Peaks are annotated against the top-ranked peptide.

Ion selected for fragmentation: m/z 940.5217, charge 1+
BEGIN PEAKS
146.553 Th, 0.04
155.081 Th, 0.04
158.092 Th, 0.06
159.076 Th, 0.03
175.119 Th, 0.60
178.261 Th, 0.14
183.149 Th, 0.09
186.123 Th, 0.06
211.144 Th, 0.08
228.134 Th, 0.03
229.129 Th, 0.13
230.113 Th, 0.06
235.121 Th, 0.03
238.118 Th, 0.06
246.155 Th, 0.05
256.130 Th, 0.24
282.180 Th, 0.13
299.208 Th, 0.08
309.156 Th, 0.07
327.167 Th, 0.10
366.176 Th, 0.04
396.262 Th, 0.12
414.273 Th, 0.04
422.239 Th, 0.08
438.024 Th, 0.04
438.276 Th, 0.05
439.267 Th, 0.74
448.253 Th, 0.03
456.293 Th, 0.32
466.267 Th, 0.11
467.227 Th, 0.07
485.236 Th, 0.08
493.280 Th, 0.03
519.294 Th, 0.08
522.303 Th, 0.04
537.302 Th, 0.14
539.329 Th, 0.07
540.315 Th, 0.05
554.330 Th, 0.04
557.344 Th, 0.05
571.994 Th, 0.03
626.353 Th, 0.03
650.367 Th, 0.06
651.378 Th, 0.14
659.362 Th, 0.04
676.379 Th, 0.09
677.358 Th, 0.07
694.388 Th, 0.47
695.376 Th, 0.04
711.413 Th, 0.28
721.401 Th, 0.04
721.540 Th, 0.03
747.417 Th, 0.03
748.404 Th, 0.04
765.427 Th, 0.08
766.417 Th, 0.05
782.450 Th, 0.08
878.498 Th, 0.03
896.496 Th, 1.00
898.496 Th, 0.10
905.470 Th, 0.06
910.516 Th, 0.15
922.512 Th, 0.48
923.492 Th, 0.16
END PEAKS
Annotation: y1+ = 175.119 | y2+ = 246.155 | y4+ = 456.293 | y5+ = 557.344 | y7+ = 711.413 | y8+ = 782.450 | b2+ = 159.076 | b3+ = 230.113 | b4+ = 327.167 | b6+ = 485.236 | b8+ = 695.376 | b9+ = 766.417 | y5-H2O+ = 539.329 | y5-NH3+ = 540.315 | y7-NH3+ = 694.388 | y8-NH3+ = 765.427 | b5-H2O+ = 366.176 | b6-H2O+ = 467.227 | b8-H2O+ = 677.358 | b9-H2O+ = 748.404 | p-H2O+ = 922.512 | p-NH3+ = 923.492 | internal PG = 155.081 | internal PL-CO = 183.149 | internal PL = 211.144 | internal PGT-H2O = 238.118 | internal PGT = 256.130 | internal PLA = 282.180 | internal PGTPL = 466.267 | internal PGTPLA = 537.302
Proposed peptides:
  SAAPGTPLAR 99%
Mods: none; Molecular formula: C40H69N13O13; Theoretical neutral mass: 939.5138 Da; Precursor mass error: +0.7 ppm; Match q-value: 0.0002

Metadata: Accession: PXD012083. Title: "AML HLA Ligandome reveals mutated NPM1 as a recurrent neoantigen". Sample source (organism): Homo sapiens. Experimental condition: clinical group: acute myeloid leukemia; extract: HLA-bound peptides (immunoprecipitation). No digest: the peptides were measured without adding a protease. Peptide fragmentation: HCD.